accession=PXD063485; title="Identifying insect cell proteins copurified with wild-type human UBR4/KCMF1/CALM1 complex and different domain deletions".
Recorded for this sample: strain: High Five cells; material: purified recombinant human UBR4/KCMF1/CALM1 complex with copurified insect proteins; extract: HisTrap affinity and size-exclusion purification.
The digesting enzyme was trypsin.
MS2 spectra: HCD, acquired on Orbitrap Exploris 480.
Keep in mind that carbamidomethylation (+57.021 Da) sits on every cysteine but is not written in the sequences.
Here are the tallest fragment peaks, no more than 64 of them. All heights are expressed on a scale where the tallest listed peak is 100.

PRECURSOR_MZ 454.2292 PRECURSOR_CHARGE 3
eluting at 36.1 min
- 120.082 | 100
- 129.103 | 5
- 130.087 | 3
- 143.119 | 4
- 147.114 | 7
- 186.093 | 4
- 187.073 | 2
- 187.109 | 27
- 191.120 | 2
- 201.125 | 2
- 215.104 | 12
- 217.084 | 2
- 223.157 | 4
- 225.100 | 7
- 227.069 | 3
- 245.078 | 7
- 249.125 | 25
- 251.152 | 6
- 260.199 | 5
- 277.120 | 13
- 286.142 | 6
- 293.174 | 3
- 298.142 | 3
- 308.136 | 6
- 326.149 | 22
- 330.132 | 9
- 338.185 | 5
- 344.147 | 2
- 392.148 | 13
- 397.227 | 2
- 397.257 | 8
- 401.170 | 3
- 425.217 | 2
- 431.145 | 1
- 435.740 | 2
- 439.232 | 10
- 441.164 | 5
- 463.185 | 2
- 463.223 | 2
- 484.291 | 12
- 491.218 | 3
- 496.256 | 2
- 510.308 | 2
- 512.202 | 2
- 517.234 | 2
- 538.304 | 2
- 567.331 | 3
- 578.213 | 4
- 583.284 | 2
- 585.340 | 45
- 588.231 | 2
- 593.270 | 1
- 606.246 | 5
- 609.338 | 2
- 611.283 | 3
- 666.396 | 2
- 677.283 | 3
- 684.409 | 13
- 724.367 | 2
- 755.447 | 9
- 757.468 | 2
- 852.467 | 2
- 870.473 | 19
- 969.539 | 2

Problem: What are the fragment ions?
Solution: immonium F at 120.082; y1-H2O at 129.103; y1-NH3 at 130.087; y1 at 147.114; internal-DA at 187.073; internal-DV-CO at 187.109; internal-VT at 201.125; internal-DV at 215.104; internal-ED-CO at 217.084; internal-HI-CO at 223.157; internal-SH at 225.100; internal-ED-H2O at 227.069; internal-ED at 245.078; a2 at 249.125; internal-HI at 251.152; y2 at 260.199; b2 at 277.120; internal-VDA at 286.142; y5(2+) at 293.174; internal-TSH-H2O at 308.136; internal-TSH at 326.149; internal-DVD at 330.132; internal-SHI at 338.185; internal-EDV at 344.147; b3 at 392.148; y3 at 397.257; internal-DVDA at 401.170; internal-VTSH at 425.217; y8(2+) at 435.740; internal-TSHI at 439.232; a4 at 463.223; y4 at 484.291; b4 at 491.218; y5-H2O at 567.331; y5 at 585.340; b5-H2O at 588.231; b5 at 606.246; y6-H2O at 666.396; b6 at 677.283; y6 at 684.409; y7 at 755.447; y8-H2O at 852.467; y8 at 870.473; y9 at 969.539

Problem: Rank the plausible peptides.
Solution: FEDVDAVTSHIK, 99%

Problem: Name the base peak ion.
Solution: At m/z 120.082: immonium F, corresponding to the immonium ion of phenylalanine.